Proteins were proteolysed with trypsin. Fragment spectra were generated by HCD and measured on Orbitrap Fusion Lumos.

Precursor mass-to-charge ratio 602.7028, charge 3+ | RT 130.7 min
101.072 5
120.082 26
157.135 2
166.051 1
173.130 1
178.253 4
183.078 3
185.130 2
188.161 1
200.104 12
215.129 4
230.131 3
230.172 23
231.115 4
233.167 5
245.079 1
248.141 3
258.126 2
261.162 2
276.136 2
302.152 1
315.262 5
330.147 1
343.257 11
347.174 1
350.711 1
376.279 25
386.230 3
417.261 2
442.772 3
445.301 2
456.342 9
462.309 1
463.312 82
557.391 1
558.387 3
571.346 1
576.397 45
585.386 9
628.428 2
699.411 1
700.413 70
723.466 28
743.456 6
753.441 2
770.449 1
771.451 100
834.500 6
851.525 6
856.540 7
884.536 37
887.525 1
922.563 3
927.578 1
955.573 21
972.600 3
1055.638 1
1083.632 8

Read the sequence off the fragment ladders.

The precursor ion at m/z 602.7028 carries charge 3+, so its neutral mass is 1805.087 Da.

The y ions, taken from the C-terminus, build up from water plus a proton (19.018):
y1 376.279: +357.261 = K(+229.16)
y2 463.312: +87.033 = S
y3 576.397: +113.085 = L/I
y4 723.466: +147.069 = F
y5 851.525: +128.059 = Q
y6 922.563: +71.038 = A
Delta (MH+ - last y): 883.53 = an unresolved gap

The b ladder begins at 1.007 (a proton) and is read from the N-terminus:
b1 343.257: +342.250 = L/I with the terminal +229.16
b2 456.342: +113.085 = L/I
b3 585.386: +129.044 = E
b4 700.413: +115.027 = D
b5 771.451: +71.038 = A
b6 884.536: +113.085 = L/I
b7 955.573: +71.037 = A
b8 1083.632: +128.059 = Q

Match = [+229.1629]-ILEDALAQFLSK[+229.1629], mass (calc.) = 1805.070 Da. The mass differences alone cannot distinguish L from I.

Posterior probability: 0.99
Peak identities: 376.279 y1 +K[+229.1629]; 463.312 y2 +S; 576.397 y3 +L; 723.466 y4 +F; 851.525 y5 +Q; 922.563 y6 +A; 343.257 b1 +[+229.1629]-I; 456.342 b2 +L; 585.386 b3 +E; 700.413 b4 +D; 771.451 b5 +A; 884.536 b6 +L; 955.573 b7 +A; 1083.632 b8 +Q; 445.301 y2-H2O; 558.387 y3-H2O; 834.500 y5-NH3; 417.261 y5-H2O 2+; 753.441 b5-H2O; 315.262 a1; 557.391 a3; 743.456 a5; 856.540 a6; 927.578 a7; 1055.638 a8; 157.135 internal AL-CO; 185.130 internal AL; 200.104 internal AQ; 233.167 internal FL-CO; 245.079 internal ED; 248.141 internal QF-CO; 261.162 internal FL; 276.136 internal QF; 347.174 internal AQF; 101.072 imm Q; 120.082 imm F; 230.172 cleaved tag